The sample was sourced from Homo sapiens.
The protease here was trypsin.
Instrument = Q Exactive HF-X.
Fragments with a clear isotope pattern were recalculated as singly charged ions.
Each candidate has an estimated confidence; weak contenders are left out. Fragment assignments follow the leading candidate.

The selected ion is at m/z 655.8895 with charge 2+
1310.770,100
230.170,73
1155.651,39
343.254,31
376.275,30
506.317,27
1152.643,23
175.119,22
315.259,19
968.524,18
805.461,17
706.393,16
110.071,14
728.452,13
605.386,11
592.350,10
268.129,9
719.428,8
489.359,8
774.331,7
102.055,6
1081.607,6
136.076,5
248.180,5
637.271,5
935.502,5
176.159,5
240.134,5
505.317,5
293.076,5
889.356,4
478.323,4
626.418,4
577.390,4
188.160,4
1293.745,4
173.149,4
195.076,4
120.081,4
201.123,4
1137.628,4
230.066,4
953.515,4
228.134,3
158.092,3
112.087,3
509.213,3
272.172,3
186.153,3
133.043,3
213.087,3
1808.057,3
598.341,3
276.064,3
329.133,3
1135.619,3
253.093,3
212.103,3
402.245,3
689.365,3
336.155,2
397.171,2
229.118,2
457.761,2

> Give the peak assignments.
{"1310.770": "precursor+", "230.170": "cleaved tag", "343.254": "b1+", "376.275": "y1+", "506.317": "b2+", "315.259": "a1+", "968.524": "y6+", "805.461": "y5+", "706.393": "y4+", "605.386": "b3+", "592.350": "y3+", "719.428": "b4+", "102.055": "immonium E", "136.076": "immonium Y", "935.502": "b6+", "505.317": "y2+", "478.323": "a2+", "577.390": "a3+", "689.365": "y4-NH3+"}

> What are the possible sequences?
[+229.1629]-LYVNSEK[+229.1629] (very strong, 99%)

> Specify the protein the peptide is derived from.
GTPase-activating protein and VPS9 domain-containing protein 1 (GAPVD1, Q14C86), residues 18 to 24.

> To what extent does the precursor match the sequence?
Since the calculated m/z is 655.8896, the error works out to -0.2 ppm.